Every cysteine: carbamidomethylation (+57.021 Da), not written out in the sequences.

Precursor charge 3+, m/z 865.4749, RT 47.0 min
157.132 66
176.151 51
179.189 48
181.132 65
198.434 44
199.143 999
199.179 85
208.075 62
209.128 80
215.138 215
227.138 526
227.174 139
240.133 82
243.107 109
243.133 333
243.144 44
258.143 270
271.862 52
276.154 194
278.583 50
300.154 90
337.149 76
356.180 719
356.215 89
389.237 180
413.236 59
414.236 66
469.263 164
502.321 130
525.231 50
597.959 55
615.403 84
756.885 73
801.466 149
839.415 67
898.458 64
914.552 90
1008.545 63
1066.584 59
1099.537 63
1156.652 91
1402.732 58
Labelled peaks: 276.154 [y2] | 389.237 [y3] | 502.321 [y4] | 615.403 [y5] | 801.466 [y7] | 914.552 [y8] | 1156.652 [y10] | 227.138 [b2] | 356.180 [b3] | 469.263 [b4] | 258.143 [y2-18] | 209.128 [b2-18] | 199.143 [a2] | 199.179 [int(IL-28)] | 215.138 [int(IE-28)] | 227.174 [int(IL)] | 243.107 [int(NQ)] | 243.133 [int(IE)] | 243.144 [int(NK)] | 300.154 [int(LAD)] | 356.215 [int(IEI)] | 413.236 [int(LADI)]
Ranking:
1. (ac)-AIEILEENKDKLNQLADILIEK	40%

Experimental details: Biological source: Flavobacterium johnsoniae UW101. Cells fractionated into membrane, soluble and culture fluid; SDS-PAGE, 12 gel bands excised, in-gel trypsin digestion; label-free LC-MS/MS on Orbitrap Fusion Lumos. Sample conditions: strain: UW101; material: soluble fraction; extract: SDS-PAGE gel bands, trypsin digest. Proteins were subjected to digestion with trypsin. MS/MS acquired on Orbitrap Fusion Lumos.